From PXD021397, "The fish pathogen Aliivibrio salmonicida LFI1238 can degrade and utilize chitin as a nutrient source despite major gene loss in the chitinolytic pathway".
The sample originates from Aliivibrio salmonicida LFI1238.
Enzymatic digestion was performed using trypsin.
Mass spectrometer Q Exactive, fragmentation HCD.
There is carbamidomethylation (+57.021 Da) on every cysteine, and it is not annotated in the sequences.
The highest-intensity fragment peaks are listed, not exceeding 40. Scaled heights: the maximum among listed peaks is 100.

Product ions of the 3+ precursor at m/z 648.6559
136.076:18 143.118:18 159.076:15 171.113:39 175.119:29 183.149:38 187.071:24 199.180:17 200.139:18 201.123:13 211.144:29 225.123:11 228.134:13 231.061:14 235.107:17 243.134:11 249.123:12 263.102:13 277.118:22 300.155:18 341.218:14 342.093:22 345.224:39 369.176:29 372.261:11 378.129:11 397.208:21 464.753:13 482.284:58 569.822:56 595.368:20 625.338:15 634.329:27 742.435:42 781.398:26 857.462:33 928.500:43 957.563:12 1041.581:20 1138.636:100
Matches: {"LGEN(deam)DFEPLADFIHGLR": 0.85, "LGENDFEPLADFIHGLR via the M+1 peak": 0.05}
The extra dalton could be deamidation or an isotope peak.
Mass error: +1.7 ppm | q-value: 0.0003 | From protein: Succinylglutamate desuccinylase (astE, B6EN05) | Species: Aliivibrio salmonicida | Precursor neutral mass: 1942.946 Da
Fragment annotation under the best match: 143.118 = a(2), 159.076 = int. GE-CO, 171.113 = b(2), 175.119 = y(1), 183.149 = int. PL-CO, 187.071 = int. GE, 211.144 = int. PL, 231.061 = int. N(deam)D, 235.107 = int. DF-CO, 249.123 = int. FE-CO, 263.102 = int. DF, 277.118 = int. FE, 300.155 = b(3), 345.224 = y(3), 378.129 = int. N(deam)DF, 397.208 = int. PLAD, 464.753 = y(8)++, 482.284 = y(4), 569.822 = y(10)++, 595.368 = y(5), 625.338 = y(11)-H2O++, 742.435 = y(6), 857.462 = y(7), 928.500 = y(8), 1041.581 = y(9), 1138.636 = y(10)